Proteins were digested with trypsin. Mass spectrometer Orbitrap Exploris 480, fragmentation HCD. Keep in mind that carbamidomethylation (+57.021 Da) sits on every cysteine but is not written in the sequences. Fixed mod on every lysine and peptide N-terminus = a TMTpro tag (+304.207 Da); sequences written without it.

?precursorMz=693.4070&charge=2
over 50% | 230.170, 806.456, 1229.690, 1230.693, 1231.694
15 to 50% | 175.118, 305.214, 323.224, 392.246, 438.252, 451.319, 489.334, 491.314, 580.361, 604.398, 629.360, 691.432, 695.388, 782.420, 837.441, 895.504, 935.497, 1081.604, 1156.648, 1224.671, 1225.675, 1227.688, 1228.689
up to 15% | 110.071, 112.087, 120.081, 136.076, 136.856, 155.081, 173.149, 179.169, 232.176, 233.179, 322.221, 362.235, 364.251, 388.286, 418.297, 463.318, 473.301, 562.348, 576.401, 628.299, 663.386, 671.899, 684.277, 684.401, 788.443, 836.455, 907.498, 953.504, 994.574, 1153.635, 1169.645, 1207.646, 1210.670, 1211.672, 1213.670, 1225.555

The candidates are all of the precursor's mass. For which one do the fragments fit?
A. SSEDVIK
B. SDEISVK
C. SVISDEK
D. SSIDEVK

Option C. Match counts for b and y ions: 4 for A, 4 for B, 12 for C and 4 for D.

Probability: 99%
Fragment ions: y1 +K 451.319, y2 +E 580.361, y3 +D 695.388, y4 +S 782.420, y5 +I 895.504, y6 +V 994.574, b1 +S 392.246, b2 +V 491.314, b3 +I 604.398, b4 +S 691.432, b5 +D 806.456, b6 +E 935.497, y2-H2O 562.348, b2-H2O 473.301, b5-H2O 788.443, a1 364.251, a2 463.318, a3 576.401, a6 907.498, precursor-H2O^2 684.401, tag ion 305.214